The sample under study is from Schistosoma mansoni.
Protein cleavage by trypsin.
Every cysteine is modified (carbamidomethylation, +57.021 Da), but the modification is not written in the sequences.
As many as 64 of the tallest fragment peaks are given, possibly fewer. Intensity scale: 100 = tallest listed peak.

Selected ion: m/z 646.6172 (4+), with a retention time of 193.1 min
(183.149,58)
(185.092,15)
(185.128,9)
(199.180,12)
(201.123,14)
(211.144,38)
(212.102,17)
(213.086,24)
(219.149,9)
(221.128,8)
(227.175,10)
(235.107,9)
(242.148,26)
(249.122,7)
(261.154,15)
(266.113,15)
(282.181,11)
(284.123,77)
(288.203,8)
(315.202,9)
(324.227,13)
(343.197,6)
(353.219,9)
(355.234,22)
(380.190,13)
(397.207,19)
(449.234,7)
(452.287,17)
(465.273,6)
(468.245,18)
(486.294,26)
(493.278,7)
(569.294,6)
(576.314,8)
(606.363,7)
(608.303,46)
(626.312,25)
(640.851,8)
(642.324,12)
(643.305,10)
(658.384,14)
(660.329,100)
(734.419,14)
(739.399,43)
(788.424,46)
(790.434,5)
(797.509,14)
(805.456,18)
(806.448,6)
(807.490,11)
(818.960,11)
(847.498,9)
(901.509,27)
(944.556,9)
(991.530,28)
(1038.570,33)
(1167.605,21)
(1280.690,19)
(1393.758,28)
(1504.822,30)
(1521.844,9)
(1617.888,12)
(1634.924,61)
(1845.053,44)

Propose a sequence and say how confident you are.
1) DPALATGIPILQLLEHIKPNSTNK (prob. 99%)

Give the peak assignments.
660.329 is y6, 284.123 is b3, 1634.924 is y14, 183.149 is int(IP-CO), 788.424 is y7, 608.303 is b7-H2O, 1845.053 is y16, 739.399 is b8, 211.144 is int(IP), 1038.570 is y9, 1504.822 is y13-NH3, 901.509 is y8, 242.148 is int(LQ), 626.312 is b7, 213.086 is b2, 355.234 is int(ILQ), 1167.605 is y10, 397.207 is b4, 1280.690 is y11, 468.245 is b5, 212.102 is int(PN), 452.287 is int(PILQ), 185.092 is a2, 261.154 is y2, 266.113 is b3-H2O, 380.190 is int(LEH), 324.227 is int(IPI), 1617.888 is y14-NH3, 642.324 is y6-H2O, 199.180 is int(IL-CO), 282.181 is int(PAL), 643.305 is y6-NH3, 227.175 is int(IL), 353.219 is int(PALA), 1521.844 is y13, 185.128 is int(AL), 640.851 is y11^2, 493.278 is int(LLEH), 449.234 is y4, 569.294 is b6, 343.197 is int(LATG)

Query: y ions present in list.
y2, y4, y6, y7, y8, y9, y10, y11, y13, y14 and y16.

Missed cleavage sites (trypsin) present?
None present.

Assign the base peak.
At m/z 660.329: y6, corresponding to the last 6 residues (PNSTNK), charge 1+.

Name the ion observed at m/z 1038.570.
The peak at m/z 1038.570 is assigned to y9, which represents the last 9 residues (HIKPNSTNK), charge 1+.